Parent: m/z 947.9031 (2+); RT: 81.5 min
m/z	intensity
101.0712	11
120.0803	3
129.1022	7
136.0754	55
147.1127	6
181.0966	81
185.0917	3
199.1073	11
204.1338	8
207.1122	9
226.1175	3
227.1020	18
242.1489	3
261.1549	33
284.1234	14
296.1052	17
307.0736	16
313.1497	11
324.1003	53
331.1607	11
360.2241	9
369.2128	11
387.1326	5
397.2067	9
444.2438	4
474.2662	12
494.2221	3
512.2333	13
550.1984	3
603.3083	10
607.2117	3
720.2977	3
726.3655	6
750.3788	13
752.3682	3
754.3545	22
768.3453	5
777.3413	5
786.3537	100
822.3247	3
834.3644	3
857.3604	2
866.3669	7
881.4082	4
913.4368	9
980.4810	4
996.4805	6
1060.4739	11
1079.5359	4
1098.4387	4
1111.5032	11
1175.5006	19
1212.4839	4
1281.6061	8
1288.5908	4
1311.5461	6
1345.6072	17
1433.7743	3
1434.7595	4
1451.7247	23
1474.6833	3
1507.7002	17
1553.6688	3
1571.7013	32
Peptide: YC(cam)PEGIDM(ox)YFENVGGK
Probability: 0.99
Alternatives: -
Calculated mass: 1893.7913 Da
Bond coverage: 14 of 15
Residues the ladder does not order: P3-E4
Labelled peaks:
y14++	786.3537
Y immonium	136.0754
b2	324.1003
y3	261.1549
y14	1571.7013
y14-CH4SO++	754.3545
y10	1175.5006
internal-PE	227.1020
a2	296.1052
y12	1345.6072
y14-CH4SO	1507.7002
internal-PEG	284.1234
internal-PEGID	512.2333
y7	750.3788
y5	474.2662
y10-CH4SO	1111.5032
internal-PE-CO	199.1073
y9	1060.4739
y6	603.3083
internal-PEGI	397.2067
y8	913.4368
y4	360.2241
y12-CH4SO	1281.6061
y2	204.1338
y15++	866.3669
y1-H2O	129.1022
y9-CH4SO	996.4805
y1	147.1127
y14-H2O++	777.3413
internal-C(cam)PE	387.1326
y11	1288.5908
F immonium	120.0803
b6	720.2977
b5	607.2117
y15-CH4SO++	834.3644
b4	550.1984
y15-H2O++	857.3604

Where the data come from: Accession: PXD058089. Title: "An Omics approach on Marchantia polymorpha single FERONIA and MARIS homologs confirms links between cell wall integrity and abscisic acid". The sample originates from Marchantia polymorpha. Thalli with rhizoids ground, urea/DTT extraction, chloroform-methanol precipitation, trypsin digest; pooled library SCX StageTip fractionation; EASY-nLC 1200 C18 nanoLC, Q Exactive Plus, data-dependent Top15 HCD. The sample: run type: fraction series; material: thallus with rhizoids; pooled conditions: Tak-1, Tak-2, Mpfer-1, Mpmri-1; extract: strong cation exchange fractionation; fraction: SCX fraction 6. Proteins were digested with trypsin. The mass spectrometer used was Q Exactive Plus, with HCD as the fragmentation method.